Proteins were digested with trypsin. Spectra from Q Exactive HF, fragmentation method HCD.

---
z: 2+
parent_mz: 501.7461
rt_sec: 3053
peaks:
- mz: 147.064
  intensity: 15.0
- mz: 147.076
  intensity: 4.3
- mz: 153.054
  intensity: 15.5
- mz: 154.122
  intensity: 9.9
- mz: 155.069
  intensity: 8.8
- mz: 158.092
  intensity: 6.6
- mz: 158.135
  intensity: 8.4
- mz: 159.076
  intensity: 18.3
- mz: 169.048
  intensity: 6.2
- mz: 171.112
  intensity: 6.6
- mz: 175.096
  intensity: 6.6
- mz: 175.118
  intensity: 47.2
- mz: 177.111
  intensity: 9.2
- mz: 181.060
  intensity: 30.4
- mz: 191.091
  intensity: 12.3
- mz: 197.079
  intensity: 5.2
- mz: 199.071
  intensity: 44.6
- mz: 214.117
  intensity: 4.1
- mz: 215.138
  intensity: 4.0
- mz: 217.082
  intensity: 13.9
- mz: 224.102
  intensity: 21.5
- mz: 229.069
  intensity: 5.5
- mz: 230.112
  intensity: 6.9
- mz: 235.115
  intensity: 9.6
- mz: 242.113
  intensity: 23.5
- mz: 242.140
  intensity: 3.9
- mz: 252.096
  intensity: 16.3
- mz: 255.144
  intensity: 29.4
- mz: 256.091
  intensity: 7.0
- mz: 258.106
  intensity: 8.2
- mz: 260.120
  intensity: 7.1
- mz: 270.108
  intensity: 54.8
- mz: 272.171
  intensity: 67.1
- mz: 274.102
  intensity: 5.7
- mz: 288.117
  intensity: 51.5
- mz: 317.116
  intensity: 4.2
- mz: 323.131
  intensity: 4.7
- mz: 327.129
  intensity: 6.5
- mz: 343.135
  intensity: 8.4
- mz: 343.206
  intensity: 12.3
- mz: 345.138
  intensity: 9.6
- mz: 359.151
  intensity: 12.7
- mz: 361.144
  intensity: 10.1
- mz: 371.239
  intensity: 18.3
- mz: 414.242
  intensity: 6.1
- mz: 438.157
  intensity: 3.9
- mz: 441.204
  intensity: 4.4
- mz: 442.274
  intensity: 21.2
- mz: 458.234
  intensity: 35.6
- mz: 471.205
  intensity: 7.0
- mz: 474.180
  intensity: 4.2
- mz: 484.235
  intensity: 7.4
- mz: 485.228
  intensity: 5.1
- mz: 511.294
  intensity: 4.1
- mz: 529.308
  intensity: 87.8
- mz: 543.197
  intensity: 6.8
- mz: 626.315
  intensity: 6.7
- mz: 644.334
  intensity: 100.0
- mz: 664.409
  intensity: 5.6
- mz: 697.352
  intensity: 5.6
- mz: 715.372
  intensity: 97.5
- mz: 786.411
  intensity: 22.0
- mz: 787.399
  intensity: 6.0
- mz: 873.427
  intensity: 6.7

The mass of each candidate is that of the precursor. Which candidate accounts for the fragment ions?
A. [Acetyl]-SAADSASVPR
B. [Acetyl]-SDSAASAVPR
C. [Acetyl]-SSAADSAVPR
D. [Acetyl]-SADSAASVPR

Best fit: C

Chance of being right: 99%
Peak labels: y(1)-NH3+ at 158.092; int. SA at 159.076; int. AV at 171.112; y(1)+ at 175.118; b(2)-H2O+ at 199.071; b(2)+ at 217.082; int. SAA at 230.112; y(2)-NH3+ at 255.144; int. ADS-H2O at 256.091; int. AAD at 258.106; a(3)+ at 260.120; b(3)-H2O+ at 270.108; y(2)+ at 272.171; int. ADS at 274.102; b(3)+ at 288.117; int. SAAD at 345.138; b(4)+ at 359.151; y(3)+ at 371.239; y(4)+ at 442.274; b(5)+ at 474.180; y(5)-H2O+ at 511.294; y(5)+ at 529.308; b(6)-H2O+ at 543.197; y(6)-H2O+ at 626.315; y(6)+ at 644.334; y(7)-H2O+ at 697.352; y(7)+ at 715.372; y(8)+ at 786.411